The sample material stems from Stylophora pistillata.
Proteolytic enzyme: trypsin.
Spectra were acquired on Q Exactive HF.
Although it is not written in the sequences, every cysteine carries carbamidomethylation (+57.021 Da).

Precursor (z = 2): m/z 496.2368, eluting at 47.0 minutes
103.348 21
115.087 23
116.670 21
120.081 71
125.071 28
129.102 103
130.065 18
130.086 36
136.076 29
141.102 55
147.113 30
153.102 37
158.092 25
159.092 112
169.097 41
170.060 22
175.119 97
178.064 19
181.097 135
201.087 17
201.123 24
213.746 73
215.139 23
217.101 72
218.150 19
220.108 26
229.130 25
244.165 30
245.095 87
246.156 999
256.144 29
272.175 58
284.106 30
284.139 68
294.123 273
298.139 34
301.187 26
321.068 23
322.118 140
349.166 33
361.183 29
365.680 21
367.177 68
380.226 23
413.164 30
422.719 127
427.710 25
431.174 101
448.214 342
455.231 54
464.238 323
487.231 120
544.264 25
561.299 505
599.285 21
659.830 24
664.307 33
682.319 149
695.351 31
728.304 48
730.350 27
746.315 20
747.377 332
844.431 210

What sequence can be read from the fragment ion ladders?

The precursor, m/z 496.2368 with charge state 2+, has neutral mass 990.459 Da.

Take water plus a proton (19.018) as the start and read the y series from the C-terminus:
y1 175.119: +156.101 = R
y2 246.156: +71.037 = A
y3 361.183: +115.027 = D
y4 448.214: +87.031 = S
y5 561.299: +113.085 = L/I
y6 747.377: +186.078 = W
y7 844.431: +97.054 = P
Step from the final y ion to the whole peptide (MH+): 147.04 = M(+15.99)

b series | from N-terminus | start H+ (1.007):
b2 245.095: +244.088 = a gap that could be D + E, or M(+15.99) + P
b3 431.174: +186.079 = W
b4 544.264: +113.090 = L/I
b6 746.315: +202.051 = a gap that could be D + S
MH+ minus water minus the last b ion: 227.14 = a gap that could be A + R, or L/I + N, or Q + V

Peptide matched to the spectrum: M(+15.99)PWISDAR, computed mass 990.459 Da. The masses do not tell L from I, so that choice is not read from the ladders.

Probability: 99%
Ions assigned: y2 at 246.156, y5 at 561.299, y4 at 448.214, y6 at 747.377, precursor-CH4SO²⁺ at 464.238, y7 at 844.431, b6-CH4SO at 682.319, b2-CH4SO at 181.097, y7²⁺ at 422.719, precursor-H2O²⁺ at 487.231, Imm-W at 159.092, b3 at 431.174, y1 at 175.119, b2 at 245.095, a2 at 217.101, internal-PW at 284.139, b3-CH4SO at 367.177, b6-H2O at 728.304, b3-H2O at 413.164, y3 at 361.183, internal-PW-CO at 256.144, y6-NH3 at 730.350, y2-NH3 at 229.130, b4 at 544.264, y1-NH3 at 158.092, internal-IS at 201.123, y6-NH3²⁺ at 365.680, internal-PWISD at 599.285, b6 at 746.315